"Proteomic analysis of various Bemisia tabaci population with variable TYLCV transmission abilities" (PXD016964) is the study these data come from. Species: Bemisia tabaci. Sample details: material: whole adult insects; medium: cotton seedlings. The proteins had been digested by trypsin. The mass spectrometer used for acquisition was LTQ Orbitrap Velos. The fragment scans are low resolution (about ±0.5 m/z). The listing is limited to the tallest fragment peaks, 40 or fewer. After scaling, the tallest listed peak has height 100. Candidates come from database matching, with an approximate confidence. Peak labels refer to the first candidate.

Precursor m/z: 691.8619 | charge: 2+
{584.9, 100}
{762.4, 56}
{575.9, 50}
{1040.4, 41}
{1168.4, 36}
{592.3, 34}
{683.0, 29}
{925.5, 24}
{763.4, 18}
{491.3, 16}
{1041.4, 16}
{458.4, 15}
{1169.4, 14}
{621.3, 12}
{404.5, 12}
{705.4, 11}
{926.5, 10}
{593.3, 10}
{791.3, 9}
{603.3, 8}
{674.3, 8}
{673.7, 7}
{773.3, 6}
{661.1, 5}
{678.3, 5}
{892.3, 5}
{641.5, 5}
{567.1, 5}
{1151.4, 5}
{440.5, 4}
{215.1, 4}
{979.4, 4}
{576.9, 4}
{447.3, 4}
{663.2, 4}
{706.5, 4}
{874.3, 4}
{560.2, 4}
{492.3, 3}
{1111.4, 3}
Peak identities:
491.3	y5
592.3	y6 +T
705.4	y7 +L
762.4	y8 +G
925.5	y9 +Y
1040.4	y10 +D
1168.4	y11 +Q
584.9	y11 2+
641.5	y12 2+ +L
215.1	b2 +TL
458.4	b4 +QD
621.3	b5 +Y
678.3	b6 +G
791.3	b7 +L
892.3	b8 +T
979.4	b9 +S
575.9	y11-H2O 2+
603.3	b5-H2O
661.1	b6-NH3
773.3	b7-H2O
683.0	prec-H2O 2+
492.3	y5 isotope
593.3	y6 isotope
706.5	y7 isotope
763.4	y8 isotope
926.5	y9 isotope
1041.4	y10 isotope
1169.4	y11 isotope
Matches:
#1 TLQDYGLTSSVAK, probability 99%
PTMs: none
Elemental formula: C60H99N15O22
Calculated mass: 1381.7089 Da
Error: +0.2 ppm
Share of listed intensity explained: 90%
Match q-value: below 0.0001
Neutral mass: 1381.709 Da
Stretches of unproven order: S10-K13